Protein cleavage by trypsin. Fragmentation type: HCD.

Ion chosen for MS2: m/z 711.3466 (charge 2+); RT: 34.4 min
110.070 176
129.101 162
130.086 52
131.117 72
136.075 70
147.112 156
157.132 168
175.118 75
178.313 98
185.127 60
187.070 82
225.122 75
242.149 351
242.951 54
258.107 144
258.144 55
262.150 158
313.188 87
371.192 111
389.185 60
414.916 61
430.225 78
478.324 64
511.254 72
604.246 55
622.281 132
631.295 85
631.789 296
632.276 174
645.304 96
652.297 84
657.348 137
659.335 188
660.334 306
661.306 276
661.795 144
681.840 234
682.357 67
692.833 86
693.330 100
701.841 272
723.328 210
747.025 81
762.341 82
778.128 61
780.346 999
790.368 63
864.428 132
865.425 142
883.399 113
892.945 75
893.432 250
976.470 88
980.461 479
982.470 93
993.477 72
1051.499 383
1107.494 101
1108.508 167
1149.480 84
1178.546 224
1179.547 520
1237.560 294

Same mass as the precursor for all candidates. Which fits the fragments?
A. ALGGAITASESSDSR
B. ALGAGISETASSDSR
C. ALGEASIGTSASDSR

Option C. Counting the matched b and y ions gives 5 for A, 8 for B and 12 for C.

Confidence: 99%
Ion assignments:
157.13	a2
175.12	y1
185.13	b2
242.15	b3
258.11	int. GEA
258.14	int. SIG
262.15	y2
371.19	b4
511.25	b6-H2O
622.28	y6
723.33	y7
762.34	y8-H2O
780.35	y8
893.43	y9
980.46	y10
1051.50	y11
1237.56	y13